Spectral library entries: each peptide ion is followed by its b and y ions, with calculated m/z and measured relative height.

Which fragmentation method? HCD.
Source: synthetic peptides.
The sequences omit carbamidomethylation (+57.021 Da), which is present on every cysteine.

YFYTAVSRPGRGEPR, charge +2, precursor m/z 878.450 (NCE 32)
272.172|100 "y2"
742.868|21 "b13 2+"
1484.728|17 "b13"
768.411|14 "y7"
791.394|14 "b14 2+"
311.139|13 "b2"
988.489|13 "b8"
175.119|10 "y1"
458.236|10 "y4"
1355.686|7 "b12"
401.214|3 "y3"
462.760|3 "y8 2+"
649.836|3 "b11 2+"
723.384|3 "y13 2+"
1298.664|3 "b11"
474.202|2 "b3"
575.250|2 "b4"
614.337|2 "y5"
641.852|2 "y12 2+"
646.287|2 "b5"
678.346|2 "b12 2+"

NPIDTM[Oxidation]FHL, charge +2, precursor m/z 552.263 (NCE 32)
779.339|100 "y6"
269.161|53 "y2"
495.242|49 "y8 2+"
892.423|41 "y7"
664.312|33 "y5"
325.187|28 "b3"
416.229|28 "y3"
563.265|23 "y4"
212.103|17 "b2"
132.102|6 "y1"
989.476|4 "y8"
332.660|3 "y5 2+"
440.214|2 "b4"

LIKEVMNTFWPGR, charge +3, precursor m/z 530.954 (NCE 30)
515.273|100 "y4"
329.193|88 "y3"
662.341|36 "y5"
763.389|12 "y6"
175.119|11 "y1"
682.843|10 "y11 2+"
227.175|9 "b2"
583.381|9 "b5"
929.512|8 "b8"
165.100|7 "y3 2+"
714.422|7 "b6"
877.432|7 "y7"
258.140|5 "y4 2+"
828.465|5 "b7"
232.140|4 "y2"
465.260|4 "b8 2+"
484.313|4 "b4"
1076.581|3 "b9"
414.736|2 "b7 2+"
739.385|2 "y12 2+"
1008.472|2 "y8"

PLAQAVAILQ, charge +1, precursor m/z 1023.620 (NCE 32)
481.277|100 "b5"
651.382|87 "b7"
410.240|68 "b4"
580.345|59 "b6"
764.466|38 "b8"
282.181|35 "b3"
211.144|17 "b2"
877.551|11 "b9"

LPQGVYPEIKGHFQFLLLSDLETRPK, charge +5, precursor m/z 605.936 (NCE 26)
630.357|100 "y5"
501.314|67 "y4"
372.224|58 "y6 2+"
244.166|50 "y2"
790.106|50 "y20 3+"
211.144|42 "b2"
716.414|42 "y12 2+"
581.307|33 "b15 3+"
619.002|33 "b16 3+"
927.999|33 "b16 2+"
945.500|33 "y8"
147.113|25 "y1"
529.796|25 "y9 2+"
532.284|25 "b14 3+"
586.338|25 "y10 2+"
642.880|25 "y11 2+"
658.356|25 "b6"
660.359|25 "b12 2+"
694.391|25 "b18 3+"
761.744|25 "b20 3+"
858.468|25 "y7"
871.457|25 "b15 2+"
339.203|17 "b3"
473.254|17 "y8 2+"
495.293|17 "b5"
569.654|17 "y14 3+"
634.348|17 "y16 3+"
656.696|17 "b17 3+"
714.741|17 "y18 3+"
723.402|17 "b19 3+"
743.441|17 "y6"
884.451|17 "b8"
984.541|17 "b17 2+"
396.224|8 "b4"
429.738|8 "y7 2+"
844.460|8 "y21 3+"
1171.668|8 "y10"

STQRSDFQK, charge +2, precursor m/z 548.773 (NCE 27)
675.306|100 "b6"
950.433|85 "b8"
147.113|82 "y1"
822.374|75 "b7"
422.240|59 "y3"
275.171|12 "y2"
411.691|12 "b7 2+"
189.087|10 "b2"
537.267|8 "y4"
624.299|8 "y5"
454.733|6 "y7 2+"
505.257|6 "y8 2+"
908.458|6 "y7"
475.720|5 "b8 2+"